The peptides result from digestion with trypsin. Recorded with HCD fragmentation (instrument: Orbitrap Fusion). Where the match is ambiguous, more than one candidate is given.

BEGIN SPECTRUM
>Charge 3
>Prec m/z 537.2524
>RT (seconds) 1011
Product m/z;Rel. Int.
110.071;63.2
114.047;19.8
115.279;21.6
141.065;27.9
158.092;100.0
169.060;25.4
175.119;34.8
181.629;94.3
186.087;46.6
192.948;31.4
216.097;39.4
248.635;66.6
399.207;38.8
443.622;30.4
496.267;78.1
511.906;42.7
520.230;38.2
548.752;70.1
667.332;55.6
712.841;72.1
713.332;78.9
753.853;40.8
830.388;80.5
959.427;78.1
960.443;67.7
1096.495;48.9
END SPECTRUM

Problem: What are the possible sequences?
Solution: NASQIHEYGNPHSR
Estimated probability: 0.99

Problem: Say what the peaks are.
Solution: 110.071 [imm. H], 158.092 [a2], 169.060 [b2-NH3], 175.119 [y1], 186.087 [b2], 216.097 [internal SQ], 248.635 [y4 2+], 399.207 [y3], 496.267 [y4], 548.752 [y9 2+], 667.332 [y6], 712.841 [y12 2+], 830.388 [y7], 959.427 [y8], 1096.495 [y9]

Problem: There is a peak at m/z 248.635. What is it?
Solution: The peak at m/z 248.635 is assigned to y4 2+, which represents the last 4 residues (PHSR), charge 2+.

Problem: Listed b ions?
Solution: b2.

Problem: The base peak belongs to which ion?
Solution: The ion a2 accounts for m/z 158.092: the first 2 residues (NA), charge 1+, minus CO.

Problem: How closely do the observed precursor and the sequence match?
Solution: The calculated m/z comes out at 537.2537, for an error of -2.4 ppm.